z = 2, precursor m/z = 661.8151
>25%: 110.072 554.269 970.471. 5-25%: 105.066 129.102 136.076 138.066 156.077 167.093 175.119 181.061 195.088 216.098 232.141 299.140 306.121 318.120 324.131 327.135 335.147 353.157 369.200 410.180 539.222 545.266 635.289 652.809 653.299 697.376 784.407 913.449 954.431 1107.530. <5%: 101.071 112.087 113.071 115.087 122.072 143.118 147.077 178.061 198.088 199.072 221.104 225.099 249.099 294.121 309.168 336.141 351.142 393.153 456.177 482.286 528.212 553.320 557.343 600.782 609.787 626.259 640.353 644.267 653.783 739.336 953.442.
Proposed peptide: SQHGESGSAIHGR, 99%
Modifications: none; Monoisotopic mass: 1321.6123 Da; Backbone bonds with an ion: 11 of 12; Protein: Filaggrin-2 (FLG2, Q5D862); Protein positions: 2131-2143; Precursor neutral mass: 1321.616 Da; Order taken from the database: S1-Q2
Annotated peaks: 175.119 -> y1+, 232.141 -> y2+, 369.200 -> y3+, 482.286 -> y4+, 553.320 -> y5+, 640.353 -> y6+, 697.376 -> y7+, 784.407 -> y8+, 913.449 -> y9+, 970.471 -> y10+, 1107.530 -> y11+, 554.269 -> y11++, 216.098 -> b2+, 353.157 -> b3+, 410.180 -> b4+, 539.222 -> b5+, 626.259 -> b6+, 954.431 -> b10+, 953.442 -> y10-NH3+, 545.266 -> y11-H2O++, 609.787 -> y12-NH3++, 198.088 -> b2-H2O+, 199.072 -> b2-NH3+, 335.147 -> b3-H2O+, 393.153 -> b4-NH3+, 652.809 -> p-H2O++, 653.299 -> p-NH3++, 167.093 -> HG-CO internal, 195.088 -> HG internal, 306.121 -> HGE-H2O internal, 324.131 -> HGE internal, 101.071 -> immonium Q, 110.072 -> immonium H, 112.087 -> immonium R-NH3

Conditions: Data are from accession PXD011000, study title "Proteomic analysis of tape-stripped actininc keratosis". Species: Homo sapiens. The study evaluates tape stripping of the stratum corneum as a non-invasive way to profile the skin proteome in actinic keratosis. Tape strips from lesional and normal skin of five patients were analysed by label-free LC-MS/MS, each in two technical replicate injections. Experimental condition: material: skin stratum corneum (tape strip); clinical group: actinic keratosis lesion. Proteolysis: trypsin. Spectra were acquired by HCD fragmentation; the instrument was Q Exactive.